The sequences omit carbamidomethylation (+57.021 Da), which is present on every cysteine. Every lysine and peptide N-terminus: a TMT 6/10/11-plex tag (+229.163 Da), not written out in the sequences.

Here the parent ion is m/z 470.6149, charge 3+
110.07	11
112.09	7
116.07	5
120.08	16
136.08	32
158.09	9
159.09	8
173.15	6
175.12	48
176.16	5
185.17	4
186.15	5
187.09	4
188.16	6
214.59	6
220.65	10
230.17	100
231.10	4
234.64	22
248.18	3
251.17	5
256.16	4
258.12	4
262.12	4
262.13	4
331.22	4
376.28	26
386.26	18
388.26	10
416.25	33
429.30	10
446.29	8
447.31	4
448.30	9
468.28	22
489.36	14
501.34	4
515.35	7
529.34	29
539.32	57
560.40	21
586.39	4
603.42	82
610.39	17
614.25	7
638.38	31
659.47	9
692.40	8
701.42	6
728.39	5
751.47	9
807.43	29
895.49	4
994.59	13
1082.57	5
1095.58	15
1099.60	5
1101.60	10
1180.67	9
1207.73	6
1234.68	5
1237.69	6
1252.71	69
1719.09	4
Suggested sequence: WLYDAKR
Reliability: strong
Formula: C61[13C]8H106N14[15N]2O15
Precursor error: -0.3 ppm
Intensity explained: 44%
Cleavages seen: 5 of 6
Protein: Desmoplakin (DSP, P15924)
Location: 901-907
Organism: Homo sapiens
Observed mass: 1408.823 Da
Residues whose order the peaks leave open: A5-K6
Matched peaks:
m/z 175.12: y1
m/z 603.42: y3
m/z 994.59: y6
m/z 416.25: b1
m/z 529.34: b2
m/z 692.40: b3
m/z 807.43: b4
m/z 158.09: y1-NH3
m/z 515.35: y2-NH3
m/z 586.39: y3-NH3
m/z 701.42: y4-NH3
m/z 388.26: a1
m/z 501.34: a2
m/z 112.09: imm(R-NH3)
m/z 136.08: imm(Y)
m/z 159.09: imm(W)
m/z 230.17: whole tag

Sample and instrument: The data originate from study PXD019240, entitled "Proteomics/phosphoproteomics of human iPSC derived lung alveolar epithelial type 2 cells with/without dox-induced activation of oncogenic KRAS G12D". Species: Homo sapiens. Digested with trypsin. The experiment used Q Exactive HF-X as its mass spectrometer. These are deconvoluted peaks, so an ion of higher charge, the precursor included, can appear at its 1+ m/z.